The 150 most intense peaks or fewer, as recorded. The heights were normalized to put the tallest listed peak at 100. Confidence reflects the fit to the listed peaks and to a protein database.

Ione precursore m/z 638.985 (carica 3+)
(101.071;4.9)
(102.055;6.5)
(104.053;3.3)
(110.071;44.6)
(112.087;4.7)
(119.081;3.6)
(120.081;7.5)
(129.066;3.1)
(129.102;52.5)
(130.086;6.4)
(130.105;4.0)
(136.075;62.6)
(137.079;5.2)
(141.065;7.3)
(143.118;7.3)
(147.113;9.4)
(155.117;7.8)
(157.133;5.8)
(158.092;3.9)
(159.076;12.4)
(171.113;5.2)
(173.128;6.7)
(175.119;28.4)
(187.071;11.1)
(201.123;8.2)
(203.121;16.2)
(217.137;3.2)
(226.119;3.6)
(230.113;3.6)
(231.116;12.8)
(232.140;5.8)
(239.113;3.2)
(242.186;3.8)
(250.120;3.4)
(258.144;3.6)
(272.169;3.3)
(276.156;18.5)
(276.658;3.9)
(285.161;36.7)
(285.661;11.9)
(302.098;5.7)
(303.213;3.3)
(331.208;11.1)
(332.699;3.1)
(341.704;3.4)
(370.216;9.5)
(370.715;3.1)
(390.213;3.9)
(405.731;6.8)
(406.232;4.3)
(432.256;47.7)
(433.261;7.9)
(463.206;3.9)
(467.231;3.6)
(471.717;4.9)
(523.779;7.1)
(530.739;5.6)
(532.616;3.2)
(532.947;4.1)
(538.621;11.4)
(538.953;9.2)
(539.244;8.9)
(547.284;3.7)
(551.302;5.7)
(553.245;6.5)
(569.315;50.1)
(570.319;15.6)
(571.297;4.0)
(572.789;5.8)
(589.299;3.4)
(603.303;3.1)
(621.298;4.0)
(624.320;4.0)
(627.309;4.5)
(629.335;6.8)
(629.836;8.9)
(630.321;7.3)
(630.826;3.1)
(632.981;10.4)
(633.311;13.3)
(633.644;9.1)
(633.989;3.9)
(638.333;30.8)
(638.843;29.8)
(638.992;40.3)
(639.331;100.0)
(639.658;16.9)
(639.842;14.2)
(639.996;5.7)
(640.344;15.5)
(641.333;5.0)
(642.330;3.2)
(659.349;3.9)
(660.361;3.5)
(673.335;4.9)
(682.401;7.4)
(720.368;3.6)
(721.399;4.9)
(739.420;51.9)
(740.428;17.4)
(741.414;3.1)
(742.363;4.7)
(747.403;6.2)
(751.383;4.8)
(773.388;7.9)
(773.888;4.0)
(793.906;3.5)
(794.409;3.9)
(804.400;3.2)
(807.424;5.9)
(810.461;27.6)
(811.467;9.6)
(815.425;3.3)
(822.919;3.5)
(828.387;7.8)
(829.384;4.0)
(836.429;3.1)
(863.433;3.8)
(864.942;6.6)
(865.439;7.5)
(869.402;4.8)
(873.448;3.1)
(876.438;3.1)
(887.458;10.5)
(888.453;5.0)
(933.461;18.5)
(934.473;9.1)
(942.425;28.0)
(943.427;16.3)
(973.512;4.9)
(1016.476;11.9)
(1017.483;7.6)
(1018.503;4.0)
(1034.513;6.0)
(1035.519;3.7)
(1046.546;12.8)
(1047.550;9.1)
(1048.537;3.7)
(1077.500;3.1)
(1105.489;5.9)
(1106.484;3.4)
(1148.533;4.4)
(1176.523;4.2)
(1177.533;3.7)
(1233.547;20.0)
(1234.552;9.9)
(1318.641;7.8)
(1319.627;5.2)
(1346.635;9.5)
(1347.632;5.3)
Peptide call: GEDLREQNYAGIHTVGR - 99%
Formula: C80H127N27O28; Theoretical neutral mass: 1913.9344 Da; Explained intensity: 53%
Interpreted peaks: 101.071 is imm. Q, 102.055 is imm. E, 110.071 is imm. H, 112.087 is imm. R-NH3, 129.066 is int AG, 136.075 is imm. Y, 137.079 is imm. Y iso1, 143.118 is int GI-CO, 158.092 is y_1-NH3, 159.076 is a_2, 171.113 is int GI, 173.128 is int TV-CO, 175.119 is y_1, 187.071 is b_2, 201.123 is int TV, 232.140 is y_2, 239.113 is int HT, 258.144 is int TVG, 276.156 is y_5-H2O 2+, 276.658 is y_5-H2O 2+ iso1, 285.161 is y_5 2+, 285.661 is y_5 2+ iso1, 302.098 is b_3, 331.208 is y_3, 332.699 is y_6-H2O 2+, 341.704 is y_6 2+, 370.216 is y_7 2+, 370.715 is y_7 2+ iso1, 405.731 is y_8 2+, 406.232 is y_8 2+ iso1, 432.256 is y_4, 433.261 is y_4 iso1, 463.206 is b_8-NH3 2+, 471.717 is b_8 2+, 538.621 is y_14 3+, 538.953 is y_14 3+ iso1, 551.302 is y_5-H2O, 553.245 is b_9 2+, 569.315 is y_5, 570.319 is y_5 iso1, 632.981 is p-H2O 3+, 633.311 is p-NH3 3+, 633.644 is p-NH3 3+ iso1, 682.401 is y_6, 739.420 is y_7, 740.428 is y_7 iso1, 807.424 is y_14 2+, 810.461 is y_8, 811.467 is y_8 iso1, 828.387 is b_7, 829.384 is b_7 iso1, 864.942 is y_15 2+, 865.439 is y_15 2+ iso1, 942.425 is b_8, 943.427 is b_8 iso1, 973.512 is y_9, 1077.500 is a_9, 1105.489 is b_9, 1106.484 is b_9 iso1, 1148.533 is a_10, 1176.523 is b_10, 1177.533 is b_10 iso1, 1233.547 is b_11, 1234.552 is b_11 iso1, 1318.641 is a_12, 1346.635 is b_12, 1347.632 is b_12 iso1
Probably co-isolated: VMIGESIDEKR [z=2] - 231.116 is b_2, 303.213 is y_2, 547.284 is y_4, 747.403 is y_6, 876.438 is y_7, 933.461 is y_8, 1046.546 is y_9

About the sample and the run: The peptides result from digestion with trypsin. Acquisition was done on Q Exactive HF.